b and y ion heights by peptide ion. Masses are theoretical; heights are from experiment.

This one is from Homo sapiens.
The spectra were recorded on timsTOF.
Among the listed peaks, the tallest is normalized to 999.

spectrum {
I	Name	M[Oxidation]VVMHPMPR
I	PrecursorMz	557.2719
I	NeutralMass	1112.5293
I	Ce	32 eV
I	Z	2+
247.111:414 = b2
272.172:640 = y2
346.180:313 = b3
403.212:387 = y3
477.220:276 = b4
500.265:764 = y4
614.279:331 = b5
637.324:285 = y5
768.364:999 = y6
867.433:115 = y7
966.501:157 = y8
}

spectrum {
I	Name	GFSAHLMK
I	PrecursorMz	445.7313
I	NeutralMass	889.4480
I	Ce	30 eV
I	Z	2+
205.097:383 = b2
278.153:479 = y2
292.129:338 = b3
391.237:87 = y3
500.225:192 = b5
528.296:579 = y4
599.333:233 = y5
613.309:561 = b6
686.365:999 = y6
833.434:255 = y7
}

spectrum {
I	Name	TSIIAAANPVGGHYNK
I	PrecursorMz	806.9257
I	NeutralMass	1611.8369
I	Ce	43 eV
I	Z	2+
261.156:468 = y2
302.171:851 = b3
415.255:999 = b4
424.219:492 = y3
486.292:656 = b5
557.329:414 = b6
618.299:741 = y5
628.366:421 = b7
675.321:648 = y6
774.389:343 = y7
839.462:406 = b9
871.442:554 = y8
985.485:219 = y9
1056.522:578 = y10
1127.559:312 = y11
1198.596:343 = y12
}

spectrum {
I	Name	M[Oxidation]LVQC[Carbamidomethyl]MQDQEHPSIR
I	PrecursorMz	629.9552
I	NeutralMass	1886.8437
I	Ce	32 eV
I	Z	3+
261.127:172 = b2
360.195:288 = b3
375.235:396 = y3
472.288:999 = y4
488.254:224 = b4
491.241:316 = y8++
609.347:384 = y5
620.791:304 = y10++
648.284:96 = b5
700.806:308 = y11++
738.389:368 = y6
757.315:356 = b12++
764.835:611 = y12++
779.325:88 = b6
814.369:831 = y13++
866.448:192 = y7
981.475:260 = y8
1109.533:136 = y9
1240.574:124 = y10
}